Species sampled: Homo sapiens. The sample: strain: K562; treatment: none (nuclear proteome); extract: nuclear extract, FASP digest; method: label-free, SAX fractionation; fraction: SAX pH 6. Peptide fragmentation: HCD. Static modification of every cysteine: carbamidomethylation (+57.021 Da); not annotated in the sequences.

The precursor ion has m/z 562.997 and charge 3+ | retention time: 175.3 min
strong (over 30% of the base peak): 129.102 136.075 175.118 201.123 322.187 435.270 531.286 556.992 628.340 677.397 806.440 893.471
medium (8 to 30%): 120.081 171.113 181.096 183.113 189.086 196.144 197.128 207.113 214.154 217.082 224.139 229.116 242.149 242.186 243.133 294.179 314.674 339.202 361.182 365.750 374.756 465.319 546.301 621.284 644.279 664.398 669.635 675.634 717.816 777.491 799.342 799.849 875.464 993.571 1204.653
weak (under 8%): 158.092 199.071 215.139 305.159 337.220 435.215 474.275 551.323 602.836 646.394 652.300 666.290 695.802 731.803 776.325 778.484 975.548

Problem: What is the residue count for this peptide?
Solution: It has 14 residues.

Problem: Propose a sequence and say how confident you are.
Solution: QLLKPTLSEIELFR
Confidence: 99%

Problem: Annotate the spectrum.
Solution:
ion	m/z
internal LS	201.123
y7	893.471
y5	677.397
y1	175.118
y3	435.270
p-H2O+++	556.992
y6	806.440
y2	322.187
internal TL-H2O	197.128
b2-H2O	224.139
y10	1204.653
a2	214.154
b6-NH3	664.398
b7-NH3	777.491
immonium F	120.081
internal SE	217.082
y4-H2O	546.301
internal LS-H2O	183.113
internal EI	243.133
internal SE-CO	189.086
y7-H2O	875.464
b4-H2O	465.319
internal LK	242.186
y5++	339.202
b2	242.149
b3-H2O	337.220
internal TL	215.139
y10++	602.836
y2-NH3	305.159
internal SE-H2O	199.071
y1-NH3	158.092